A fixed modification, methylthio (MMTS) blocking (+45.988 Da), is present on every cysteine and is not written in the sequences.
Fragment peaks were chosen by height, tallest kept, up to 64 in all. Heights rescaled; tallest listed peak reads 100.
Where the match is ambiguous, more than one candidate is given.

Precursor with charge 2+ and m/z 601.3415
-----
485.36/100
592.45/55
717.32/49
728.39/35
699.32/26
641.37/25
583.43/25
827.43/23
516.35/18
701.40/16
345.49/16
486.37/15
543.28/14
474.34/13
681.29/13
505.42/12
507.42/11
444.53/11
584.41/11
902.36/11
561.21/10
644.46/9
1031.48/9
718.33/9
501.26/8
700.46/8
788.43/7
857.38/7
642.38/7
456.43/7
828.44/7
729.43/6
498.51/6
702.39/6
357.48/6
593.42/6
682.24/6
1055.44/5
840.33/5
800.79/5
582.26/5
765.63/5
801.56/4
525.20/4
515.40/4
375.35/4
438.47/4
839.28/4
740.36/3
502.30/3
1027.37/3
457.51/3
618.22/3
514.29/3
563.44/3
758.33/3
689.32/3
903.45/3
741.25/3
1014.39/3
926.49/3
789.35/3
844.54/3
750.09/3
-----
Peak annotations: 485.36 is y4; 641.37 is y6 +GV; 728.39 is y7 +S; 827.43 is y8 +V; 926.49 is y9 +V; 514.29 is y10++ +T; 474.34 is b5; 561.21 is b6 +S; 618.22 is b7 +G; 717.32 is b8 +V; 505.42 is y10-H2O++; 543.28 is b6-H2O; 699.32 is b8-H2O; 689.32 is a8; 592.45 is prec-H2O++; 486.37 is y4 M+1; 642.38 is y6 M+1; 700.46 is b8-H2O M+1; 718.33 is b8 M+1; 729.43 is y7 M+1; 828.44 is y8 M+1
ID: SSTVVSGVPIQK (prob. 99%)
Precursor error: -2.5 ppm; Explained intensity: 59%; Backbone bonds with an ion: 7 of 11; From protein: Death-associated protein 1 (BEMITA_LOCUS9020, A0A9P0CAE4); Residues: 70-81; Species: Bemisia tabaci; Order taken from the database: P9-K12

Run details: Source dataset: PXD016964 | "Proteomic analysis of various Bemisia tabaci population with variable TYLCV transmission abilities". Taxon: Bemisia tabaci. Whole-body proteomes of nine laboratory-reared whitefly populations from two cryptic species (MEAM1 and MED) differing in their ability to transmit Tomato yellow leaf curl virus were compared. The aim was to find insect and bacterial symbiont proteins associated with efficient virus transmission, with three biological and three technical replicates per population. The sample: material: whole adult insects; medium: cotton seedlings. Protein digestion was performed with trypsin. The mass spectrometer was LTQ Orbitrap Velos. MS2 resolution: low (0.5 m/z tolerance).